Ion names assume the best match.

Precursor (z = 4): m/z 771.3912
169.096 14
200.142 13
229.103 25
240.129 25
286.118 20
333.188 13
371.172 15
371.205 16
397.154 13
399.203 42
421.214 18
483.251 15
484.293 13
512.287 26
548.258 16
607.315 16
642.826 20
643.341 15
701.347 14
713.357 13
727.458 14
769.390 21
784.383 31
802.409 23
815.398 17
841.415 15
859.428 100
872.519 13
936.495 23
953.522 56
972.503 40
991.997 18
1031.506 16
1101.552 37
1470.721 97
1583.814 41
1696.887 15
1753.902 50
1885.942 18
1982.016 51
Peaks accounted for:
169.096: b2
240.129: b3
286.118: internal PMG
371.205: internal IWA
399.203: internal PMGL
483.251: internal PALGGS
512.287: internal PMGLI
607.315: y9^2
642.826: y10^2
701.347: b8
784.383: b9-H2O
802.409: b9
841.415: b10-H2O
859.428: b10
936.495: y7-NH3
953.522: y7
972.503: b11
1101.552: b12
1470.721: y11
1583.814: y12
1696.887: y13
1753.902: y14
1982.016: y16
Candidate: APALGGSFTGLEPMGLIWAMEPERPLWR
Posterior probability: 0.90
Could also be: none close
Molecular formula: C142H216N36O37S2
Calculated mass: 3081.5569 Da
Share of listed intensity explained: 74%
Bond coverage: 14 of 27
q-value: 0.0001
Species: Rattus norvegicus

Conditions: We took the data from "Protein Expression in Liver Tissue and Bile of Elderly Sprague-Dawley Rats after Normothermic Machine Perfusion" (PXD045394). The origin of the sample is Rattus norvegicus. Recorded for this sample: strain: Sprague-Dawley; material: liver tissue. Cleaved with trypsin. The measurements were made on impact II.